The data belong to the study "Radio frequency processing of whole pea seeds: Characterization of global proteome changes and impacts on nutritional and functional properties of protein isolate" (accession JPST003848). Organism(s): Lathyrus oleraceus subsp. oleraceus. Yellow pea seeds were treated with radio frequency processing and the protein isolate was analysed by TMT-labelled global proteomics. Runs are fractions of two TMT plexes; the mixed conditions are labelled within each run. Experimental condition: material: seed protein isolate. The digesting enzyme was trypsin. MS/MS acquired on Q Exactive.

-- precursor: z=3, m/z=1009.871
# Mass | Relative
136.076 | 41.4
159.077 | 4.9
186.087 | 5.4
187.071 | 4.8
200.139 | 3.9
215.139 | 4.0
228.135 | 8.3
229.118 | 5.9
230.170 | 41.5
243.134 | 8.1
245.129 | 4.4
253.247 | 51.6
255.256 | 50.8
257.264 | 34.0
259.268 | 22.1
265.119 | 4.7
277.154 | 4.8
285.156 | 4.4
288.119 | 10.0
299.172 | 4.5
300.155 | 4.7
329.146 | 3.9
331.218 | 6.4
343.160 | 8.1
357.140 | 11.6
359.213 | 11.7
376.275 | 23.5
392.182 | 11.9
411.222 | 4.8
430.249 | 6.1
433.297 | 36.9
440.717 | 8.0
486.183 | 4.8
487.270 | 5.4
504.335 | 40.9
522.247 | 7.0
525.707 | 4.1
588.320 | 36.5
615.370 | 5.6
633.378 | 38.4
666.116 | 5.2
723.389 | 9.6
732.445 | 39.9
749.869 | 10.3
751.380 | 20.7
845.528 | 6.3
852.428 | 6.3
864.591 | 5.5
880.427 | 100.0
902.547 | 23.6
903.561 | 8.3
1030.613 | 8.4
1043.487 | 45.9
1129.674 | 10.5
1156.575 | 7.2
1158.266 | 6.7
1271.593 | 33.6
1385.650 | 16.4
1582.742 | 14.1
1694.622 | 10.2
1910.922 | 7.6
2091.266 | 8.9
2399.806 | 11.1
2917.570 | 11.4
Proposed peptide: [TMT6plex]-EAGTYEYLDNITGELVQGIVEAGK[TMT6plex] (prob. 0.99)
Explained intensity: 72%
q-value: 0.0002
Protein: glutamate-1-semialdehyde 2,1-aminomutase (KIW84_050033, A0A9D4WIQ7)
Species: Pisum sativum
Neutral mass: 3026.591 Da
Assigned peaks:
- 880.427: b6
- 1043.487: b7
- 230.170: cleaved tag
- 136.076: Imm-Y
- 504.335: y3
- 732.445: y5
- 633.378: y4
- 433.297: y2
- 588.320: b4
- 1271.593: b9
- 902.547: y7
- 376.275: y1
- 751.380: b5
- 1385.650: b10
- 1582.742: b12-NH3
- 392.182: YLD internal
- 359.213: b1
- 1129.674: y9
- 288.119: TGE internal
- 723.389: a5
- 1030.613: y8
- 228.135: NI internal
- 343.160: LDN internal
- 243.134: EL internal
- 1156.575: b8
- 331.218: a1
- 852.428: a6
- 845.528: y6
- 430.249: b2
- 229.118: LD internal
- 615.370: y4-H2O
- 186.087: QG internal
- 487.270: b3
- 159.077: GT internal
- 277.154: YL internal
- 187.071: GE internal
- 265.119: TY internal
- 300.155: GEL internal
- 299.172: QGI internal
- 285.156: VQG internal
- 215.139: IT internal
- 200.139: NI-CO internal